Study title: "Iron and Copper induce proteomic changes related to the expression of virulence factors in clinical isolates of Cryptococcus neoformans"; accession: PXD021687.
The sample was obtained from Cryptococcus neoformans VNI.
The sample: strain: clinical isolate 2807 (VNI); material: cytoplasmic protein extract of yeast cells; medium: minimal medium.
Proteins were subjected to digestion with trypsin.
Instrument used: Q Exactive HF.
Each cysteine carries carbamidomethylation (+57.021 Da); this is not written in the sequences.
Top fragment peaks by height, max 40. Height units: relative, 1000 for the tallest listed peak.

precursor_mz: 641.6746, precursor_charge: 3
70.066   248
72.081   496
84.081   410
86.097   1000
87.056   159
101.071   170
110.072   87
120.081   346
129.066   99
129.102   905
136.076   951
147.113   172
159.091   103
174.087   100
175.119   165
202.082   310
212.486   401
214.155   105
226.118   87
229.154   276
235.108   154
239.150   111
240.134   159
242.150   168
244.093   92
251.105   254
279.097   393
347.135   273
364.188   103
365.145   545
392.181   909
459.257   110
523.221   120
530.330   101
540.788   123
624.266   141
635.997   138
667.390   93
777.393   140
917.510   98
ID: KQISQWLENEHELLR
Estimated probability: 0.90
Other candidates: nothing close
Formula: C85H135N25O26
Monoisotopic mass: 1922.0010 Da
Intensity explained: 29%
Backbone bonds with an ion: 4 of 14
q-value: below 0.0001
From protein: Fatty acid synthase subunit alpha, fungi type (CNAG_02100, J9VSX5)
Protein's organism: Cryptococcus neoformans
Neutral mass: 1922.002 Da
What each peak is: 84.081 imm(K-NH3), 86.097 imm(L/I), 87.056 imm(N), 101.071 imm(Q), 110.072 imm(H), 120.081 b2-H2O^2+, 159.091 imm(W), 175.119 y1, 239.150 b2-H2O, 240.134 b2-NH3, 530.330 y4, 635.997 precursor-NH3^3+, 667.390 y5, 777.393 y12^2+